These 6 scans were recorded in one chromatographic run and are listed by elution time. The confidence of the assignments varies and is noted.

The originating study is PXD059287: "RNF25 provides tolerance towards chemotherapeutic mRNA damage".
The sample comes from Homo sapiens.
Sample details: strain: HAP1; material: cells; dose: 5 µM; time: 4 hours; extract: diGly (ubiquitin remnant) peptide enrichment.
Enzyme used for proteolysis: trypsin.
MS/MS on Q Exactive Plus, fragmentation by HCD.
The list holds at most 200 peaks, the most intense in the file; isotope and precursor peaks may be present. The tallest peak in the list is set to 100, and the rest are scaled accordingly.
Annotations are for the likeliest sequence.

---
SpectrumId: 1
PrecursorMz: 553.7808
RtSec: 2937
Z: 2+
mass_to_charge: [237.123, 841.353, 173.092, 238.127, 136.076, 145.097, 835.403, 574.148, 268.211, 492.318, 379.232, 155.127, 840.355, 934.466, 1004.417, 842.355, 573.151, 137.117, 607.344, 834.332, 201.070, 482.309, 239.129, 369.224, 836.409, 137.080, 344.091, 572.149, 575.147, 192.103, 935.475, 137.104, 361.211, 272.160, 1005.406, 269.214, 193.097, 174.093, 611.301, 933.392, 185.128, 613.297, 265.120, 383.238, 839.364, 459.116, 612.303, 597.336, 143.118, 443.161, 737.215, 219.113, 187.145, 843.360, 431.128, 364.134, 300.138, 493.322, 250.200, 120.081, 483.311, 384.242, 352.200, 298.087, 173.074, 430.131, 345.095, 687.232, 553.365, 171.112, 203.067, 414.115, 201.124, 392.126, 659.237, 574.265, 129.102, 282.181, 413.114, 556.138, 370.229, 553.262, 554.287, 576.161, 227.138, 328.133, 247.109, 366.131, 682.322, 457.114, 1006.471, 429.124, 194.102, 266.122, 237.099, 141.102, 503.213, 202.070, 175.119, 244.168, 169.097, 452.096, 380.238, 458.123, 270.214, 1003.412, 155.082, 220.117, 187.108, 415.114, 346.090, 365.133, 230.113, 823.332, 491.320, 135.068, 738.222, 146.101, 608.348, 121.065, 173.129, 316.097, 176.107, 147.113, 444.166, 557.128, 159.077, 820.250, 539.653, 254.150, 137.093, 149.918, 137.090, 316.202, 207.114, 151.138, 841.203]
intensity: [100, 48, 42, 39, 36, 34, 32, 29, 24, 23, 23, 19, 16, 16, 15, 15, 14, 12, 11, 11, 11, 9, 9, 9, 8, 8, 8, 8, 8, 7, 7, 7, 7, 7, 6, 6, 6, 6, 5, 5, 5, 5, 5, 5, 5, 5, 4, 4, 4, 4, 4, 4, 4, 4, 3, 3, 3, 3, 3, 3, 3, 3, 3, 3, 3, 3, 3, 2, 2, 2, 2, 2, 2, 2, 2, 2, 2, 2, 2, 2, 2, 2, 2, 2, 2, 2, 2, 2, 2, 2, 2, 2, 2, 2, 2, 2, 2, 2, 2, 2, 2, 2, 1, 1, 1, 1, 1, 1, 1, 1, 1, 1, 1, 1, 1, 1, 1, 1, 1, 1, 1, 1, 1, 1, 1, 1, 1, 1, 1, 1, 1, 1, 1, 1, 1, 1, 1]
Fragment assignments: 185.128 is y(1) +R[+10.0083], 282.181 is y(2) +P, 379.232 is y(3) +P, 492.318 is y(4) +I, 607.344 is y(5) +D, 835.403 is y(6) +C[+125.0477], 934.466 is y(7) +V, 173.092 is b(2) +TA, 272.160 is b(3) +V, 155.082 is b(2)-H2O, 254.150 is b(3)-H2O, 145.097 is a(2), 244.168 is a(3), 443.161 is internal VC[+125.0477]D, 146.101 is a(2) isotope, 174.093 is b(2) isotope, 380.238 is y(3) isotope, 444.166 is internal VC[+125.0477]D isotope, 493.322 is y(4) isotope, 608.348 is y(5) isotope, 836.409 is y(6) isotope, 935.475 is y(7) isotope
Peptide call: TAVC[+125.0477]DIPPR[+10.0083] (90%)

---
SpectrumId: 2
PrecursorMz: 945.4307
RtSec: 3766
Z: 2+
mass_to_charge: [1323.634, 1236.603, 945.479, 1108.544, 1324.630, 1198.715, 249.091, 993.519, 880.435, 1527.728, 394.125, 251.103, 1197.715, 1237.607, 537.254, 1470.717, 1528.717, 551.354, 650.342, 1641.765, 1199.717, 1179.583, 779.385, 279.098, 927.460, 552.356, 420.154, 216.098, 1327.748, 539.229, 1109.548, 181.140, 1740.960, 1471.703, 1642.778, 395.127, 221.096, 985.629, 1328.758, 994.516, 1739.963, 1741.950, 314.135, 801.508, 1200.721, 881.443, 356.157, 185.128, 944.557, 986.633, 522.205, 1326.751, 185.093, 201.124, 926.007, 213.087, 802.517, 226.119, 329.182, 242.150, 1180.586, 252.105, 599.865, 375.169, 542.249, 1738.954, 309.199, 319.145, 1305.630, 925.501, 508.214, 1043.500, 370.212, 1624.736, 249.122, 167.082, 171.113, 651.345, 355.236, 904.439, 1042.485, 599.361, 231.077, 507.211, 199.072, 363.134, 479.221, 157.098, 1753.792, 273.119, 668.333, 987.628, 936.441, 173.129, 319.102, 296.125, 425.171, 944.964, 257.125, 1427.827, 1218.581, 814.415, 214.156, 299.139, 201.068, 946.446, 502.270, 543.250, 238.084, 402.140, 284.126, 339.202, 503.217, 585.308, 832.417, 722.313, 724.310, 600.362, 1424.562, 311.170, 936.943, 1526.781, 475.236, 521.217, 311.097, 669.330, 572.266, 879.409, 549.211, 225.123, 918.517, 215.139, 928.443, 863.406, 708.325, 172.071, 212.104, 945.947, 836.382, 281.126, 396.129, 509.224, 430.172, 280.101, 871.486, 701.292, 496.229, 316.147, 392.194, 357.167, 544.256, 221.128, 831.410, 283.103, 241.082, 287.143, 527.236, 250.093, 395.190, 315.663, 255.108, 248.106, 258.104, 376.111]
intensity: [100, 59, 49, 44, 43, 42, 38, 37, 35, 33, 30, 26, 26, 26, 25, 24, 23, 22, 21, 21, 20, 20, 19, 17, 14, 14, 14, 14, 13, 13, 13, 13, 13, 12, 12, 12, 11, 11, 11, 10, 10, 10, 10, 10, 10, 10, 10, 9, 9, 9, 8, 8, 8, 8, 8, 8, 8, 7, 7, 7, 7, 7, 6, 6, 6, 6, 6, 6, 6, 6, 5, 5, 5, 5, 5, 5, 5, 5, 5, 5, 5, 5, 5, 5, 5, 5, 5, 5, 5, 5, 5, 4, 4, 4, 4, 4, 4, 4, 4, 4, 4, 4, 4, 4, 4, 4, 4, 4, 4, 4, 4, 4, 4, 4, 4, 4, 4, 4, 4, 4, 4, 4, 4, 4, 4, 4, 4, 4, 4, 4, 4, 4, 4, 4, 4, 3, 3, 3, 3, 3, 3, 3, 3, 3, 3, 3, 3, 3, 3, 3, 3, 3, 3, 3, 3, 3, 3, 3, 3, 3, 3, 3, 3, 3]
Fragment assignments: 181.140 is y(1) +R[+6.0201], 309.199 is y(2) +Q, 537.254 is y(3) +C[+125.0477], 650.342 is y(4) +I, 779.385 is y(5) +E, 880.435 is y(6) +T, 993.519 is y(7) +L, 1108.544 is y(8) +D, 1179.583 is y(9) +A, 1236.603 is y(10) +G, 1323.634 is y(11) +S, 1470.717 is y(12) +F, 1527.728 is y(13) +G, 1641.765 is y(14) +N, 249.091 is b(2) +M[+15.9949]T, 363.134 is b(3) +N, 420.154 is b(4) +G, 863.406 is y(6)-NH3, 1218.581 is y(10)-H2O, 1305.630 is y(11)-H2O, 1624.736 is y(14)-NH3, 185.093 is b(2)-CH4SO, 231.077 is b(2)-H2O, 299.139 is b(3)-CH4SO, 356.157 is b(4)-CH4SO, 549.211 is b(5)-H2O, 221.096 is a(2), 172.071 is internal NG, 215.139 is internal LT, 216.098 is internal TN, 255.108 is internal TNG-H2O, 273.119 is internal TNG, 250.093 is b(2) isotope, 651.345 is y(4) isotope, 881.443 is y(6) isotope, 994.516 is y(7) isotope, 1109.548 is y(8) isotope, 1180.586 is y(9) isotope, 1237.607 is y(10) isotope, 1324.630 is y(11) isotope, 1642.778 is y(14) isotope
Peptide call: M[+15.9949]TNGFSGADLTEIC[+125.0477]QR[+6.0201] (90%)

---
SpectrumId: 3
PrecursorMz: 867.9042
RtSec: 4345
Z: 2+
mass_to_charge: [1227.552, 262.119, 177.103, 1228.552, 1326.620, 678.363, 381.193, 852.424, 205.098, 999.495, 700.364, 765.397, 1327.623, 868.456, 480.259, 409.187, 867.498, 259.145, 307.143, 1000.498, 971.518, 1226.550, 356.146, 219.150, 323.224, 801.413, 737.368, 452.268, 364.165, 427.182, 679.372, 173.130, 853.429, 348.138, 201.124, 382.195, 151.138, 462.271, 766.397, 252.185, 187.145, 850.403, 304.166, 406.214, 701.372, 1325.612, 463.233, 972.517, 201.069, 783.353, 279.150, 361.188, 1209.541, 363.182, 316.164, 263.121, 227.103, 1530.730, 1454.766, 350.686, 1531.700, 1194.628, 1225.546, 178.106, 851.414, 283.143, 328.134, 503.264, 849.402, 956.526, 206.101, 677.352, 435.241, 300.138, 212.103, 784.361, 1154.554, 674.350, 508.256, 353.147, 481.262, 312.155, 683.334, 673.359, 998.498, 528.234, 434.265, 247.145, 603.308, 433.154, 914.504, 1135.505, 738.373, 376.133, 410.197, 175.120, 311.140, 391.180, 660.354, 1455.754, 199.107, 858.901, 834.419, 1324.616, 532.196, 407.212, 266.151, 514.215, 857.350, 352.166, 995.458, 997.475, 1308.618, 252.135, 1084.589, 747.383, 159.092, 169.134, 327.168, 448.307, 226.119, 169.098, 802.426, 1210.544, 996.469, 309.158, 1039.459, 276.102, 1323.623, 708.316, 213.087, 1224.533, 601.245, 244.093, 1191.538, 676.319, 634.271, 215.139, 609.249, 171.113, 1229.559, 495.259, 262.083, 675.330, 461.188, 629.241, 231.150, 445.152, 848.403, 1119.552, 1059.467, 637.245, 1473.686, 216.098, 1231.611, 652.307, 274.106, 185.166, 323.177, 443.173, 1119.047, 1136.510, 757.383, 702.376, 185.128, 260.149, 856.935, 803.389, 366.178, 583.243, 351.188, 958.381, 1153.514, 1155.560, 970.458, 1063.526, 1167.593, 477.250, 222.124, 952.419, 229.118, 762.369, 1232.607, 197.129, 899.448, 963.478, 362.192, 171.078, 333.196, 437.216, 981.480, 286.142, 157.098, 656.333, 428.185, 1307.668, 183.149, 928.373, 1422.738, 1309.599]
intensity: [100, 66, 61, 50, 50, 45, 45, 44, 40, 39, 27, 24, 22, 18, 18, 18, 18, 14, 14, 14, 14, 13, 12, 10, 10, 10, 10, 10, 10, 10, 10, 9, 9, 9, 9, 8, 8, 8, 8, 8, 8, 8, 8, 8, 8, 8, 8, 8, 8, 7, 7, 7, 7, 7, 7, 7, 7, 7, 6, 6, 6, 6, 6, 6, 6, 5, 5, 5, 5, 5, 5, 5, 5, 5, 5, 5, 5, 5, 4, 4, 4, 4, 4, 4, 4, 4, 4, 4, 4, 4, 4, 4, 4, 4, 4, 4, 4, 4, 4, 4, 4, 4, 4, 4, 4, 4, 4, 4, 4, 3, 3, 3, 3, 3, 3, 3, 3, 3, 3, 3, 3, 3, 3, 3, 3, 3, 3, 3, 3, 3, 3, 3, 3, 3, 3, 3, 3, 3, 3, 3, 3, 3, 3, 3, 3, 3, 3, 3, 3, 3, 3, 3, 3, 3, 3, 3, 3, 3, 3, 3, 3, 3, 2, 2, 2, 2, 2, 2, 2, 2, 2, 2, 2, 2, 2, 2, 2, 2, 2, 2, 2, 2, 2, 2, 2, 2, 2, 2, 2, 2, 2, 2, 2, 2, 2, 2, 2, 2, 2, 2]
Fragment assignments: 151.138 is y(1) +K[+4.0251], 252.185 is y(2) +T, 323.224 is y(3) +A, 452.268 is y(4) +E, 678.363 is y(6) +PE, 765.397 is y(7) +S, 852.424 is y(8) +S, 999.495 is y(9) +F, 1227.552 is y(10) +C[+125.0477], 1326.620 is y(11) +V, 1473.686 is y(12) +F, 205.098 is b(2) +GF, 262.119 is b(3) +G, 409.187 is b(4) +F, 508.256 is b(5) +V, 435.241 is y(4)-NH3, 660.354 is y(6)-H2O, 747.383 is y(7)-H2O, 834.419 is y(8)-H2O, 981.480 is y(9)-H2O, 1209.541 is y(10)-H2O, 1308.618 is y(11)-H2O, 1309.599 is y(11)-NH3, 391.180 is b(4)-H2O, 177.103 is a(2), 381.193 is a(4), 480.259 is a(5), 858.901 is p-H2O 2+, 199.107 is internal PE-CO, 219.150 is internal FV-CO, 227.103 is internal PE, 247.145 is internal FV, 300.138 is internal VC[+125.0477]-CO, 304.166 is internal GFV, 328.134 is internal VC[+125.0477], 348.138 is internal C[+125.0477]F-CO, 352.166 is internal FGF, 356.146 is internal PEE, 376.133 is internal C[+125.0477]F, 427.182 is internal PEEA, 528.234 is internal PEEAT, 178.106 is a(2) isotope, 206.101 is b(2) isotope, 263.121 is b(3) isotope, 382.195 is a(4) isotope, 428.185 is internal PEEA isotope, 481.262 is a(5) isotope, 679.372 is y(6) isotope, 766.397 is y(7) isotope, 853.429 is y(8) isotope, 1000.498 is y(9) isotope, 1210.544 is y(10)-H2O isotope, 1228.552 is y(10) isotope, 1229.559 is y(10) 2nd isotope, 1327.623 is y(11) isotope
Peptide call: GFGFVC[+125.0477]FSSPEEATK[+4.0251] (90%)

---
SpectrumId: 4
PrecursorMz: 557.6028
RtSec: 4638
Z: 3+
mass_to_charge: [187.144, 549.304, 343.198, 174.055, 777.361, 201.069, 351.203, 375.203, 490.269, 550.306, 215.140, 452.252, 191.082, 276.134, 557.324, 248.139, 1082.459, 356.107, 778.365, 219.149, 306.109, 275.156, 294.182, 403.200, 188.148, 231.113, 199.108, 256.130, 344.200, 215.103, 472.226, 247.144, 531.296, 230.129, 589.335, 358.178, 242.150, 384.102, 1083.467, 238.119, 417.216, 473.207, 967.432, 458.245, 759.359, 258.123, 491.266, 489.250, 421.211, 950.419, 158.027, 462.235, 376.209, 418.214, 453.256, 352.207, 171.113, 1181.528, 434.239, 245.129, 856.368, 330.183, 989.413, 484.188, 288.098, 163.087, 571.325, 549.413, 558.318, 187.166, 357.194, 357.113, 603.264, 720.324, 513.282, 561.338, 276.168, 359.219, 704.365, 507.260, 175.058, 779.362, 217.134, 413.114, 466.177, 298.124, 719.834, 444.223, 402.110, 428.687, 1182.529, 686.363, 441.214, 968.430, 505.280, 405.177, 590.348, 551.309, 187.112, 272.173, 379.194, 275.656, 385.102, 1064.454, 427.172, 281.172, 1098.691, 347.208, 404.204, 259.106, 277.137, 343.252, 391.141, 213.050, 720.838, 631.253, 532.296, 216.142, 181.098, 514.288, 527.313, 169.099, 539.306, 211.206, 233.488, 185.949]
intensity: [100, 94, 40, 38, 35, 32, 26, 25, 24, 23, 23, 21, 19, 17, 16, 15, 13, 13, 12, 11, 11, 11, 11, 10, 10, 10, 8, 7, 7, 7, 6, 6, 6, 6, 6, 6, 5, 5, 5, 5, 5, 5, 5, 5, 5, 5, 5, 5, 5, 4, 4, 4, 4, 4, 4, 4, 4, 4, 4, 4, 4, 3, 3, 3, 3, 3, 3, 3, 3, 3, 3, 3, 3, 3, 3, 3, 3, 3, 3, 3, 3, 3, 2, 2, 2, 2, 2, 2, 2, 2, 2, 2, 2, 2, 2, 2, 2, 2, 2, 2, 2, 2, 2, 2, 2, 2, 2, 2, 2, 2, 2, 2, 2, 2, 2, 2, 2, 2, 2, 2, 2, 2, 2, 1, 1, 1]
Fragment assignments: 294.182 is y(2) +FK, 351.203 is y(3) +G, 452.252 is y(4) +T, 549.304 is y(5) +P, 275.156 is y(5) 2+, 777.361 is y(6) +C[+125.0477], 967.432 is y(7) +W[+3.9949], 1082.459 is y(8) +D, 1181.528 is y(9) +V, 215.140 is b(2) +TI, 343.198 is b(3) +Q, 490.269 is b(4) +F, 589.335 is b(5) +V, 704.365 is b(6) +D, 434.239 is y(4)-H2O, 531.296 is y(5)-H2O, 759.359 is y(6)-H2O, 950.419 is y(7)-NH3, 1064.454 is y(8)-H2O, 719.834 is y(11)-H2O 2+, 720.324 is y(11)-NH3 2+, 571.325 is b(5)-H2O, 187.144 is a(2), 561.338 is a(5), 171.113 is internal PT-CO, 181.098 is internal PT-H2O, 199.108 is internal PT, 215.103 is internal VD, 219.149 is internal FV-CO, 238.119 is internal PTG-H2O, 242.150 is internal IQ, 247.144 is internal FV, 248.139 is internal QF-CO, 256.130 is internal PTG, 276.134 is internal QF, 306.109 is internal DW[+3.9949], 375.203 is internal QFV, 403.200 is internal PTGF, 405.177 is internal VDW[+3.9949], 484.188 is internal C[+125.0477]PTG, 188.148 is a(2) isotope, 216.142 is b(2) isotope, 275.656 is y(5) 2+ isotope, 277.137 is internal QF isotope, 344.200 is b(3) isotope, 352.207 is y(3) isotope, 376.209 is internal QFV isotope, 404.204 is internal PTGF isotope, 453.256 is y(4) isotope, 532.296 is y(5)-H2O isotope, 550.306 is y(5) isotope, 551.309 is y(5) 2nd isotope, 778.365 is y(6) isotope, 779.362 is y(6) 2nd isotope, 968.430 is y(7) isotope, 1083.467 is y(8) isotope, 1182.529 is y(9) isotope
Peptide call: TIQFVDW[+3.9949]C[+125.0477]PTGFK (40%) / other (60%)

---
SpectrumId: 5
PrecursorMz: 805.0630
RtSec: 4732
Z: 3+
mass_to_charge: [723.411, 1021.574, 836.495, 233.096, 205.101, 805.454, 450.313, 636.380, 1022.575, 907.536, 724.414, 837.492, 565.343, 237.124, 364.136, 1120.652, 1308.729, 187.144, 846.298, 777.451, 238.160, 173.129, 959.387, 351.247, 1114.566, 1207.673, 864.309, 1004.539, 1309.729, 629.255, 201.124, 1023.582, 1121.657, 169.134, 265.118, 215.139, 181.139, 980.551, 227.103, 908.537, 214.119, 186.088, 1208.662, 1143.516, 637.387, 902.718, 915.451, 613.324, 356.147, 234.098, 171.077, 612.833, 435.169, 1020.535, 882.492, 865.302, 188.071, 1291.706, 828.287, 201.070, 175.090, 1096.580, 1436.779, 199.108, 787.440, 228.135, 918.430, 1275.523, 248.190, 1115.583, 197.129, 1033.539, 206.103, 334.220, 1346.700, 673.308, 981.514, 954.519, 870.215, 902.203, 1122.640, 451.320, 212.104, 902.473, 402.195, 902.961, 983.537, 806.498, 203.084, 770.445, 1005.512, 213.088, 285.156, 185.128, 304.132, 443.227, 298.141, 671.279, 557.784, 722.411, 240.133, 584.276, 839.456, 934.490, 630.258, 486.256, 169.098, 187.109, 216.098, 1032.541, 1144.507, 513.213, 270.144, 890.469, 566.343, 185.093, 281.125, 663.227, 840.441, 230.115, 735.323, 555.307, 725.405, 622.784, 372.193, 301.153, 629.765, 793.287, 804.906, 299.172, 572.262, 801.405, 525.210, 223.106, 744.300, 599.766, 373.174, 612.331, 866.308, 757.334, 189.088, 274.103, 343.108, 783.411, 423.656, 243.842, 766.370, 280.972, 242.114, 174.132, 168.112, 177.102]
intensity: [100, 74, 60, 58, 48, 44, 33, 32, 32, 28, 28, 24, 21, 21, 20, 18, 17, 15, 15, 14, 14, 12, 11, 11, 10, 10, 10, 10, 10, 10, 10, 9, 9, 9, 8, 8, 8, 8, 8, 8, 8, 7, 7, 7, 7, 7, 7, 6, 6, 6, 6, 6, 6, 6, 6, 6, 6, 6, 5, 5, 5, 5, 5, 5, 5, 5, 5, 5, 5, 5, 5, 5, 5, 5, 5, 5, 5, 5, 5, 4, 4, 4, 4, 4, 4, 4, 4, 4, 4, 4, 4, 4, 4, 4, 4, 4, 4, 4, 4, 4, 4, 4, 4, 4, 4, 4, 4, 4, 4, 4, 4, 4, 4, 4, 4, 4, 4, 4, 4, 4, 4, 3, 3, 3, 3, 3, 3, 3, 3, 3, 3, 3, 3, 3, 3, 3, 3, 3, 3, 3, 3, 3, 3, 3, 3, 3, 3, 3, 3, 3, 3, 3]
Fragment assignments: 181.139 is y(1) +R[+6.0201], 238.160 is y(2) +G, 351.247 is y(3) +L, 450.313 is y(4) +V, 565.343 is y(5) +D, 636.380 is y(6) +A, 723.411 is y(7) +S, 836.495 is y(8) +L, 907.536 is y(9) +A, 1021.574 is y(10) +N, 1120.652 is y(11) +V, 1207.673 is y(12) +S, 1308.729 is y(13) +T, 1436.779 is y(14) +Q, 233.096 is b(2) +TM, 364.136 is b(3) +M, 435.169 is b(4) +A, 663.227 is b(5) +C[+125.0477], 864.309 is b(8) +GGS, 334.220 is y(3)-NH3, 1004.539 is y(10)-NH3, 1291.706 is y(13)-NH3, 846.298 is b(8)-H2O, 959.387 is b(9)-H2O, 1275.523 is b(12)-H2O, 205.101 is a(2), 169.098 is internal SV-H2O, 171.077 is internal TS-H2O, 173.129 is internal SI-CO, 175.090 is internal MA-CO, 185.128 is internal AL, 186.088 is internal NA, 187.109 is internal SV, 189.088 is internal TS, 201.124 is internal SI, 203.084 is internal MA, 212.104 is internal QT-H2O, 214.119 is internal VN, 230.115 is internal QT, 274.103 is internal SAD, 285.156 is internal VNA, 299.172 is internal NAL, 301.153 is internal SVN, 343.108 is internal C[+125.0477]GG, 373.174 is internal SADV, 174.132 is internal SI-CO isotope, 206.103 is a(2) isotope, 234.098 is b(2) isotope, 451.320 is y(4) isotope, 566.343 is y(5) isotope, 637.387 is y(6) isotope, 724.414 is y(7) isotope, 837.492 is y(8) isotope, 908.537 is y(9) isotope, 1022.575 is y(10) isotope, 1023.582 is y(10) 2nd isotope, 1121.657 is y(11) isotope, 1309.729 is y(13) isotope
Peptide call: TMMAC[+125.0477]GGSIQTSVNALSADVLGR[+6.0201] (90%)

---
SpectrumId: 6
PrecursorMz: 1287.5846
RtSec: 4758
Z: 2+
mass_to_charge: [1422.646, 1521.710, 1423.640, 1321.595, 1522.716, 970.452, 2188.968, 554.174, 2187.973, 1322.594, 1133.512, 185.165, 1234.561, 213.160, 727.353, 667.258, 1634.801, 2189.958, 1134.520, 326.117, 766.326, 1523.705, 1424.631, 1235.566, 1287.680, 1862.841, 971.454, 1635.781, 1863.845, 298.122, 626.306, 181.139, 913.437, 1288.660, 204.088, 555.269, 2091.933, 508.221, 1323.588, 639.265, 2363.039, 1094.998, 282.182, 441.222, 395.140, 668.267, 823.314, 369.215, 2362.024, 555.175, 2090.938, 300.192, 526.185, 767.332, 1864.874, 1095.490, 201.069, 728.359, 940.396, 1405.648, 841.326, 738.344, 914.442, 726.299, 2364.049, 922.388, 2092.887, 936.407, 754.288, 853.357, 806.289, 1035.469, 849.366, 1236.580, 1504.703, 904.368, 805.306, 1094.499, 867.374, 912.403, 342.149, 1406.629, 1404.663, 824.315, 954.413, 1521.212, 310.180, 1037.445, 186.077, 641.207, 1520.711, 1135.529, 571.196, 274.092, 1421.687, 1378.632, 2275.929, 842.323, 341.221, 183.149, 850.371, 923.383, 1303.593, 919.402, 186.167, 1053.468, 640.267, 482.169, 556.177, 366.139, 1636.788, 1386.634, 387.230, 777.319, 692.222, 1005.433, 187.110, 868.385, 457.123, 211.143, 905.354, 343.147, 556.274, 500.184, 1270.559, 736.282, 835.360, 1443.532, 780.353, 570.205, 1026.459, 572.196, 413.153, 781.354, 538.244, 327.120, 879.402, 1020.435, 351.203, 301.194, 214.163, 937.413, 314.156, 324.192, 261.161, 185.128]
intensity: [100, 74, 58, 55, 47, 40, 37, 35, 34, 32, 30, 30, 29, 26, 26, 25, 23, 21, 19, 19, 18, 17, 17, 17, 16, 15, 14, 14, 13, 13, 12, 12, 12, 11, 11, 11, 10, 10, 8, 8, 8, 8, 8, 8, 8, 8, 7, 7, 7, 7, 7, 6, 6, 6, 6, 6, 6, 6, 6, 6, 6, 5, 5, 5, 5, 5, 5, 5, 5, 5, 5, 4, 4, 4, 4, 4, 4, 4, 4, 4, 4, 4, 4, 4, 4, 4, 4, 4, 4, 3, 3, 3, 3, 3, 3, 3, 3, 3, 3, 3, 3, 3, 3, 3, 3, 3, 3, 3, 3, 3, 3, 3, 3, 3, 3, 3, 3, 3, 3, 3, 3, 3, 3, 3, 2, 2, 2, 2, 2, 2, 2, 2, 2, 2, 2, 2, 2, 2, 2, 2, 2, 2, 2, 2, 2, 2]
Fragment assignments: 181.139 is y(1) +R[+6.0201], 310.180 is y(2) +E, 441.222 is y(3) +M, 555.269 is y(4) +N, 626.306 is y(5) +A, 727.353 is y(6) +T, 913.437 is y(7) +W, 970.452 is y(8) +G, 1133.512 is y(9) +Y, 1234.561 is y(10) +T, 1321.595 is y(11) +S, 1422.646 is y(12) +T, 1521.710 is y(13) +V, 1634.801 is y(14) +I, 1862.841 is y(15) +C[+125.0477], 2090.938 is y(16) +C[+125.0477], 2187.973 is y(17) +P, 1094.499 is y(17) 2+, 2362.024 is y(19) +SS, 213.160 is b(2) +LV, 300.192 is b(3) +S, 387.230 is b(4) +S, 940.396 is b(7) +PC[+125.0477]C[+125.0477], 1053.468 is b(8) +I, 538.244 is y(4)-NH3, 1303.593 is y(11)-H2O, 1504.703 is y(13)-NH3, 1037.445 is y(16)-NH3 2+, 282.182 is b(3)-H2O, 369.215 is b(4)-H2O, 922.388 is b(7)-H2O, 1035.469 is b(8)-H2O, 185.165 is a(2), 912.403 is a(7), 298.122 is internal PC[+125.0477]-CO, 314.156 is internal C[+125.0477]I-CO, 326.117 is internal PC[+125.0477], 342.149 is internal C[+125.0477]I, 395.140 is internal SPC[+125.0477]-H2O, 413.153 is internal SPC[+125.0477], 457.123 is internal C[+125.0477]C[+125.0477], 500.184 is internal SSPC[+125.0477], 508.221 is internal TYGW, 554.174 is internal PC[+125.0477]C[+125.0477], 570.205 is internal C[+125.0477]C[+125.0477]I, 641.207 is internal SPC[+125.0477]C[+125.0477], 667.258 is internal PC[+125.0477]C[+125.0477]I, 766.326 is internal PC[+125.0477]C[+125.0477]IV, 867.374 is internal PC[+125.0477]C[+125.0477]IVT, 186.167 is a(2) isotope, 214.163 is b(2) isotope, 301.194 is b(3) isotope, 327.120 is internal PC[+125.0477] isotope, 555.175 is internal PC[+125.0477]C[+125.0477] isotope, 556.177 is internal PC[+125.0477]C[+125.0477] 2nd isotope, 556.274 is y(4) isotope, 728.359 is y(6) isotope, 767.332 is internal PC[+125.0477]C[+125.0477]IV isotope, 868.385 is internal PC[+125.0477]C[+125.0477]IVT isotope, 914.442 is y(7) isotope, 923.383 is b(7)-H2O isotope, 971.454 is y(8) isotope, 1094.998 is y(17) 2+ isotope, 1134.520 is y(9) isotope, 1135.529 is y(9) 2nd isotope, 1235.566 is y(10) isotope, 1236.580 is y(10) 2nd isotope, 1322.594 is y(11) isotope, 1323.588 is y(11) 2nd isotope, 1423.640 is y(12) isotope, 1424.631 is y(12) 2nd isotope, 1522.716 is y(13) isotope, 1863.845 is y(15) isotope, 2091.933 is y(16) isotope, 2188.968 is y(17) isotope, 2189.958 is y(17) 2nd isotope, 2363.039 is y(19) isotope, 2364.049 is y(19) 2nd isotope
Peptide call: LVSSPC[+125.0477]C[+125.0477]IVTSTYGWTANMER[+6.0201] (90%)